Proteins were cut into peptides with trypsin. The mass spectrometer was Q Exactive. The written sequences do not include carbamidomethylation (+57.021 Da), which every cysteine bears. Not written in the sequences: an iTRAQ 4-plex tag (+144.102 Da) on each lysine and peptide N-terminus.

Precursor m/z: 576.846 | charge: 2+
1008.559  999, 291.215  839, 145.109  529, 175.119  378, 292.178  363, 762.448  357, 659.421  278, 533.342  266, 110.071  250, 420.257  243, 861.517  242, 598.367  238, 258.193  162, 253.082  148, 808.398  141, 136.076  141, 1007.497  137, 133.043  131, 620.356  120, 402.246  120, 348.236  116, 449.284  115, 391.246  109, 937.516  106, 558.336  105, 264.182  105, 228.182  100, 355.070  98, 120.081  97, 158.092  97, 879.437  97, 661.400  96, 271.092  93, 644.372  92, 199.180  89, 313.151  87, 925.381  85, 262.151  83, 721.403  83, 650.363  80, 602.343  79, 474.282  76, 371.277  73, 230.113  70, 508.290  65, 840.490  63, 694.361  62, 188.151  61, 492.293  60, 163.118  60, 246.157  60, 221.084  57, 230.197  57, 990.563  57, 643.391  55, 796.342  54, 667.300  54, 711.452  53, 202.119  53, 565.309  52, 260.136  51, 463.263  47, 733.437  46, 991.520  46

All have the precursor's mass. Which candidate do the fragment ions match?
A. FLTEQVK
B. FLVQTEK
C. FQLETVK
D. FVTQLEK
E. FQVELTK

FVTQLEK, candidate D. How many b and y ions does each candidate match? 3 for A, 5 for B, 3 for C, 11 for D and 3 for E.

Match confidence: 0.99
Identified fragments:
y1: 291.215
whole tag: 145.109
b1: 292.178
y5: 762.448
y3: 533.342
y2: 420.257
y6: 861.517
b4: 620.356
y2-H2O: 402.246
b2: 391.246
a1: 264.182
Imm-F: 120.081
y4: 661.400
y4-NH3: 644.372
b4-H2O: 602.343
b3-H2O: 474.282
b3: 492.293
y4-H2O: 643.391
b5: 733.437